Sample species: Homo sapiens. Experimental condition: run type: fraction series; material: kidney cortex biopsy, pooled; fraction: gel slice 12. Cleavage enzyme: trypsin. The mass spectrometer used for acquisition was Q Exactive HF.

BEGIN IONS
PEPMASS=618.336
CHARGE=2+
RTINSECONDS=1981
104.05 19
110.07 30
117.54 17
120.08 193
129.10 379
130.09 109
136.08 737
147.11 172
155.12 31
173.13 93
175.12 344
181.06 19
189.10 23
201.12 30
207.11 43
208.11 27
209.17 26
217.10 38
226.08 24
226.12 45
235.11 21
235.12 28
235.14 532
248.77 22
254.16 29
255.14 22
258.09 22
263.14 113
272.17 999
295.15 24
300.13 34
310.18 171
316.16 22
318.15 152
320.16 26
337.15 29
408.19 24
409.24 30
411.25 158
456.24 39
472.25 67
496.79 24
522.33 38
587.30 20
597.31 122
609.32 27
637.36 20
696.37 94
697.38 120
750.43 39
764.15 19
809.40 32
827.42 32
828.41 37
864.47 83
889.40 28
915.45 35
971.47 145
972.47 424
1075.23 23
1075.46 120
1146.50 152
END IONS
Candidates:
1. ENKNIDLVYK: 99%
Chemical formula: C55H90N14O18 | Monoisotopic mass: 1234.6558 Da | Bonds covered: 8 of 9 | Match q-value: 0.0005 | Protein match: Cytoplasmic dynein 1 light intermediate chain 1 (DYNC1LI1, Q9Y6G9) | Residues: 289-298 | Taxon: Homo sapiens | Precursor neutral mass: 1234.657 Da | Order not shown by the fragments: E1-N2
Ion assignments: 129.10: y1-H2O; 130.09: y1-NH3; 136.08: imm(Y); 147.11: y1; 226.08: b2-H2O; 310.18: y2; 409.24: y3; 456.24: int. NIDL; 496.79: y8(2+); 522.33: y4; 609.32: p-H2O(2+); 637.36: y5; 750.43: y6; 809.40: b7-H2O; 827.42: b7; 864.47: y7